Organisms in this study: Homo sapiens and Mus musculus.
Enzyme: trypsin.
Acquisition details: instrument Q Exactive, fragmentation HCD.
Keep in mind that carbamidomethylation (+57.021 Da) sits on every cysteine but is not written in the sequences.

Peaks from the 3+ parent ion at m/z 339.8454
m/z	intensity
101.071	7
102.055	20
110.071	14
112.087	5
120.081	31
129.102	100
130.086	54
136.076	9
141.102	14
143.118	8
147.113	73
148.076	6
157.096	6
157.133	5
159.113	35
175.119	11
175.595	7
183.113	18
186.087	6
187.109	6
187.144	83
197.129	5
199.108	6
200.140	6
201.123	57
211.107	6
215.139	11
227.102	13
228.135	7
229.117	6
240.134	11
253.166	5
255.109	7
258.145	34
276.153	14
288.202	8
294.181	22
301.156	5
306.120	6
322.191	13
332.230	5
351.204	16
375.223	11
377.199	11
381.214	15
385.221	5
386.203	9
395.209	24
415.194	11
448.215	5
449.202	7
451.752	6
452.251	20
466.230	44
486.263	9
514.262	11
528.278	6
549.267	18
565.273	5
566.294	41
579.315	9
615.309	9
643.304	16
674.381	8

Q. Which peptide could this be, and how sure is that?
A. DLREEVEK
Conf.: secure

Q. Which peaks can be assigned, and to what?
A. y1-H2O+ = 129.102, y1+ = 147.113, a2+ = 201.123, y1-NH3+ = 130.086, y2-H2O+ = 258.145, y6++ = 395.209, Imm-E = 102.055, b5+ = 643.304, y2+ = 276.153, int REE = 415.194, b4+ = 514.262, y3+ = 375.223, a4+ = 486.263, a5+ = 615.309, y6-H2O++ = 386.203, b2+ = 229.117, b2-H2O+ = 211.107, y7++ = 451.752, int LREE = 528.278, b3+ = 385.221, Imm-R-NH3 = 112.087

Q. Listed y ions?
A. y1, y2, y3, y6 and y7.

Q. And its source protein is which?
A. Kinesin-like protein KIF13B (KIF13B, Q9NQT8, Homo sapiens), residues 370 to 377 (other genes whose proteins hold it: 1).

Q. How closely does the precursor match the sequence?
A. Theory gives m/z 339.8452; the error is then +0.5 ppm.

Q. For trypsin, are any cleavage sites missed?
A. No cut occurred after R3, so the count is 1.